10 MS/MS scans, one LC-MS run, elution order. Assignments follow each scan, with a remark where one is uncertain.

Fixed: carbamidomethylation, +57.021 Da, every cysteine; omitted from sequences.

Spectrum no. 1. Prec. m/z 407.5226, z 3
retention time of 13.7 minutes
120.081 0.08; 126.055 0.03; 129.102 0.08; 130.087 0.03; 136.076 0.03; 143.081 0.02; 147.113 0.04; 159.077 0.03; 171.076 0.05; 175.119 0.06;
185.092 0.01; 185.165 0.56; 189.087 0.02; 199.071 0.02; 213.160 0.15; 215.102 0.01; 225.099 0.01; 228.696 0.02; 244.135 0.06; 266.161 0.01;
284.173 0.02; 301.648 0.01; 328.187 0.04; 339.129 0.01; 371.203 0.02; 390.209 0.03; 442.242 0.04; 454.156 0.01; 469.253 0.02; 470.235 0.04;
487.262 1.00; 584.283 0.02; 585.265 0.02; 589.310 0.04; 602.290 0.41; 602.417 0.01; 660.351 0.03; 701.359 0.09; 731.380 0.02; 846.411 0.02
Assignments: 147.113: y1 +K | 284.173: y2 +H | 371.203: y3 +S | 442.242: y4 +A | 589.310: y5 +F | 660.351: y6 +A | 731.380: y7 +A | 846.411: y8 +D | 129.102: y1-H2O | 130.087: y1-NH3 | 266.161: y2-H2O | 199.071: b2-H2O | 189.087: a2 | 120.081: imm. F
Call: ESGTDAAFASHK, probability 0.90
Share of listed intensity explained: 15%
Bonds covered: 8 of 11

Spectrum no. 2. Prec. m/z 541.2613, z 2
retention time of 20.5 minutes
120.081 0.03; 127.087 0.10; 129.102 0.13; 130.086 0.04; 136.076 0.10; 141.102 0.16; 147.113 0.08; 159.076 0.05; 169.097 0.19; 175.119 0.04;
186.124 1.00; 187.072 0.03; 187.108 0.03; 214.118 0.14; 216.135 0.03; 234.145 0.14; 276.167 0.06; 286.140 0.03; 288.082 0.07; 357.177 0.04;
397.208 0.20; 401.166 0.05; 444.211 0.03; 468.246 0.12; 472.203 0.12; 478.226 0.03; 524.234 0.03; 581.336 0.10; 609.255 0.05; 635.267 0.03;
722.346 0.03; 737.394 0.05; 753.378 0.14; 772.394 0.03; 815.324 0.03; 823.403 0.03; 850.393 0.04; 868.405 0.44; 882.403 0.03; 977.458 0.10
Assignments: 147.113: y1 +K | 234.145: y2 +S | 397.208: y3 +Y | 468.246: y4 +A | 753.378: y7 +GDL | 868.405: y8 +D | 214.118: b2 +NV | 129.102: y1-H2O | 130.086: y1-NH3 | 216.135: y2-H2O | 850.393: y8-H2O | 186.124: a2 | 286.140: internal GDL | 288.082: internal DGD | 357.177: internal GDLA | 401.166: internal DGDL | 136.076: imm. Y
Call: NVDGDLAYSK, probability 0.99
Share of listed intensity explained: 67%
Bonds covered: 6 of 9

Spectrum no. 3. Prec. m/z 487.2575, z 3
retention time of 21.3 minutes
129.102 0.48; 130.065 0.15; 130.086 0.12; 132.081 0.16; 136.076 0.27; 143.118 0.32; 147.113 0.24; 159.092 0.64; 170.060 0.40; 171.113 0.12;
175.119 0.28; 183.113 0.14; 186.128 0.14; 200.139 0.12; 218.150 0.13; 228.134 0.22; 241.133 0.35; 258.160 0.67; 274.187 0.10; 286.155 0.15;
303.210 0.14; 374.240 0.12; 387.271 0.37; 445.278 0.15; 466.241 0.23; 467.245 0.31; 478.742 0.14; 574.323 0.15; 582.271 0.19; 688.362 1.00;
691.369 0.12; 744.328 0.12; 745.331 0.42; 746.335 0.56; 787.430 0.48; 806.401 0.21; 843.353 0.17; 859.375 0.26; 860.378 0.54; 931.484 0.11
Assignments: 175.119: y1 +R | 274.187: y2 +V | 387.271: y3 +I | 931.484: y8 | 466.241: y8 2+
Call: GQDVKDDNSIIVR as its M+1 isotope, probability 0.65

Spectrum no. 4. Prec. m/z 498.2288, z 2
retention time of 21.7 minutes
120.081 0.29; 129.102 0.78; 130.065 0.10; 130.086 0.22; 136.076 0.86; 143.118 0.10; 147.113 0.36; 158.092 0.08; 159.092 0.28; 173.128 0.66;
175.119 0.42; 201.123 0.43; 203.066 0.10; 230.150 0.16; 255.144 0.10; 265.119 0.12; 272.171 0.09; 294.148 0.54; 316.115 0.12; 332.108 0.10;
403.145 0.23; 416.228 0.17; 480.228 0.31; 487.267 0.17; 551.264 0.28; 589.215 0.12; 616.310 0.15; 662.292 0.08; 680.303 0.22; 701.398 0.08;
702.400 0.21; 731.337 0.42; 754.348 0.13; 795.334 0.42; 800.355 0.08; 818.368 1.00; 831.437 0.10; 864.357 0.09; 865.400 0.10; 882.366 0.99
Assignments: 147.113: y1 +K | 294.148: y2 +M[+15.9949] | 480.228: y3 +W | 551.264: y4 +A | 680.303: y5 +E | 795.334: y6 +D | 882.366: y7 +S | 201.123: b2 +IS | 129.102: y1-H2O | 130.086: y1-NH3 | 230.150: y2-CH4SO | 416.228: y3-CH4SO | 487.267: y4-CH4SO | 616.310: y5-CH4SO | 662.292: y5-H2O | 731.337: y6-CH4SO | 818.368: y7-CH4SO | 864.357: y7-H2O | 173.128: a2 | 203.066: internal SD | 316.115: internal DEA | 332.108: internal SDE | 403.145: internal SDEA | 159.092: imm. W
Call: ISDEAWM[+15.9949]K, probability 0.99
Share of listed intensity explained: 73%
Bonds covered: 7 of 7

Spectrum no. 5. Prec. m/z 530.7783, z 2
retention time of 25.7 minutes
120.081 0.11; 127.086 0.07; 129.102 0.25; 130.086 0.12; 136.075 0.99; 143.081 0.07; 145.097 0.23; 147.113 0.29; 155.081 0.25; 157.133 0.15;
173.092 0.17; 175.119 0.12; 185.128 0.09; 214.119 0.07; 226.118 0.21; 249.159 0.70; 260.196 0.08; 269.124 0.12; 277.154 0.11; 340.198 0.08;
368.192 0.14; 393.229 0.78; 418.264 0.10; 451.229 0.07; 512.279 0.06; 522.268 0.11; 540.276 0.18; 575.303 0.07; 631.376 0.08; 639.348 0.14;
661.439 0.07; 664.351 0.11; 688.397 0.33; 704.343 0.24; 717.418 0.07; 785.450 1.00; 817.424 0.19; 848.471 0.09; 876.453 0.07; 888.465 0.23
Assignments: none
Call: no reliable match

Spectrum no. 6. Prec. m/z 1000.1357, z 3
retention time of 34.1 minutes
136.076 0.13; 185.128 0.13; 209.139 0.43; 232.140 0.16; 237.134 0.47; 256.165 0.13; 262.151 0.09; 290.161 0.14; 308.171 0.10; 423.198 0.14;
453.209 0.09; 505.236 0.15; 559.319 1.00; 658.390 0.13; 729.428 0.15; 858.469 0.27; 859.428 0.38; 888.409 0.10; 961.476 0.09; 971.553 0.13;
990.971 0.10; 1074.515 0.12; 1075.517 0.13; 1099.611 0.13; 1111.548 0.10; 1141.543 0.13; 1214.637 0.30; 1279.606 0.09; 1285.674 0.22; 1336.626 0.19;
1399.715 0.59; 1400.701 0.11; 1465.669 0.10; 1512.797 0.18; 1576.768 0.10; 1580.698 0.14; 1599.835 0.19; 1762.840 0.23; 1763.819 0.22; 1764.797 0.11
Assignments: 1141.543: y10 | 136.076: imm. Y
Call: VNAAGNNMGNNDATVTALQSTNNLTYSNK as its M+1 isotope, probability 0.30

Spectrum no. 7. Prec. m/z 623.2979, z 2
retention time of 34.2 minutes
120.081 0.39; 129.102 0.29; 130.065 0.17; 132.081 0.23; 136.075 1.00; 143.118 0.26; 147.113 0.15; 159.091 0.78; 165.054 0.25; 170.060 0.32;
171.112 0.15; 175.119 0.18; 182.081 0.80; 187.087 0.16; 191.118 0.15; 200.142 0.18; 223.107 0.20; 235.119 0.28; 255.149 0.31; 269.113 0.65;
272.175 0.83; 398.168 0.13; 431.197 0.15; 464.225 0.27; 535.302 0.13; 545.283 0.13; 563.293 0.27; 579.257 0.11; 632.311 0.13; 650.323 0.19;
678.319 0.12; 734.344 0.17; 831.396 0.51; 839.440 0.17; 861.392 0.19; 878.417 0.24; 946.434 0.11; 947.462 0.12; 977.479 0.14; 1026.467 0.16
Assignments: 182.081: y1 +Y | 269.113: y2 +S | 734.344: y7 | 831.396: y8 +P | 946.434: y9 +D | 878.417: b8 | 977.479: b9 +V | 272.175: a2 | 143.118: internal AV-CO | 171.112: internal AV | 235.119: internal PH | 464.225: internal PHTGA | 563.293: internal PHTGAV | 136.075: imm. Y | 159.091: imm. W
Call: WIDPHTGAVSY, probability 0.99
Share of listed intensity explained: 58%
Bonds covered: 6 of 10

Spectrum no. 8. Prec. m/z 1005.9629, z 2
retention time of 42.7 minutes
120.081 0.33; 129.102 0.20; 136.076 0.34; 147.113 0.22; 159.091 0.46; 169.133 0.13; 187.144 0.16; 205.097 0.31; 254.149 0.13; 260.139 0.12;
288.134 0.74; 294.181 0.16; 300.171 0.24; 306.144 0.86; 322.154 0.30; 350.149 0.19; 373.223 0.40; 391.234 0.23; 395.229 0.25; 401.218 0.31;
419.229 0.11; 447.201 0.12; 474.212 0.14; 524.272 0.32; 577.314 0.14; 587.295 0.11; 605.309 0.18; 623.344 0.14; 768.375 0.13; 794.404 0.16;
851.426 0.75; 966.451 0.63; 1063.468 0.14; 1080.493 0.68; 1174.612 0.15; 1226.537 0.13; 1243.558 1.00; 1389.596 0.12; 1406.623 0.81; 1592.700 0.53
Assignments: 147.113: y1 +K | 294.181: y2 +F | 395.229: y3 +T | 524.272: y4 +E | 623.344: y5 +V | 794.404: y7 +GN | 851.426: y8 +G | 966.451: y9 +N[+0.9840] | 1080.493: y10 +N | 1243.558: y11 +Y | 1406.623: y12 +Y | 1592.700: y13 +W | 205.097: b2 +FG | 306.144: b3 +T | 419.229: b4 +I | 605.309: b5 +W | 768.375: b6 +Y | 129.102: y1-H2O | 1063.468: y10-NH3 | 1226.537: y11-NH3 | 1389.596: y12-NH3 | 288.134: b3-H2O | 401.218: b4-H2O | 587.295: b5-H2O | 391.234: a4 | 577.314: a5 | 300.171: internal IW | 322.154: internal WY-CO | 350.149: internal WY | 120.081: imm. F | 136.076: imm. Y | 159.091: imm. W
Call: FGTIWYYNN[+0.9840]GGNVETFK, probability 0.99
Share of listed intensity explained: 89%
Bonds covered: 14 of 16

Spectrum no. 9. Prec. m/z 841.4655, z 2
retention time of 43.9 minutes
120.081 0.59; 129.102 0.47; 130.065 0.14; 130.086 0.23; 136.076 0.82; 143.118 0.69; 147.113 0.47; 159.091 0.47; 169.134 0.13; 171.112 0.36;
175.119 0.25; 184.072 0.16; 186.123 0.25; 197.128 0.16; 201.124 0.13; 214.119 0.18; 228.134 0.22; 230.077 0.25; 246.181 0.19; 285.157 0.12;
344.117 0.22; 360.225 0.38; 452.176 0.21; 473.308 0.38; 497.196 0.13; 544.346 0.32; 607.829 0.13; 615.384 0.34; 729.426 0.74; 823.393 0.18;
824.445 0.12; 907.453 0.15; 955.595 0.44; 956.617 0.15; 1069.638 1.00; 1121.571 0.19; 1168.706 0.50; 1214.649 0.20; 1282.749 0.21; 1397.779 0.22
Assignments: 147.113: y1 +K | 246.181: y2 +V | 360.225: y3 +N | 473.308: y4 +L | 544.346: y5 +A | 615.384: y6 +A | 729.426: y7 +N | 955.595: y9 +LL | 1069.638: y10 +N | 1168.706: y11 +V | 1282.749: y12 +N | 1397.779: y13 +N[+0.9840] | 171.112: b2 +GL | 285.157: b3 +N | 129.102: y1-H2O | 130.086: y1-NH3 | 497.196: b5-NH3 | 823.393: b8-NH3 | 143.118: a2 | 186.123: internal NV-CO | 214.119: internal NV | 228.134: internal LN | 230.077: internal NN[+0.9840]
Call: GLNN[+0.9840]NVNLLNAALNVK, probability 0.90; GLNNN[+0.9840]VNLLNAALNVK, probability 0.05
The site of the modification is ambiguous.
Share of listed intensity explained: 66%
Bonds covered: 13 of 15

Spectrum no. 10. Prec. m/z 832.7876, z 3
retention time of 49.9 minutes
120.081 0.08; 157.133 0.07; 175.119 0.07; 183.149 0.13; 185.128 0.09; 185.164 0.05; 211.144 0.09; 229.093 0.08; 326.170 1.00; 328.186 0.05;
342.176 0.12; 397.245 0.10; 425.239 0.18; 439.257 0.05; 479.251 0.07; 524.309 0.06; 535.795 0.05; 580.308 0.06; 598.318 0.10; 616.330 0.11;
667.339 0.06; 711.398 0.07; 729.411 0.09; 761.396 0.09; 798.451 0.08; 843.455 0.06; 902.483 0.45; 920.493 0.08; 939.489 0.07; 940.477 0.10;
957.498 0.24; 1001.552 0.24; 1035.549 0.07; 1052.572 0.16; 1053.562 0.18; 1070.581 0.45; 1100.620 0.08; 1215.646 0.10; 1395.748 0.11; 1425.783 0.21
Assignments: none
Call: no peptide assigned

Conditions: The sample was digested using trypsin. Acquisition: HCD on Q Exactive HF.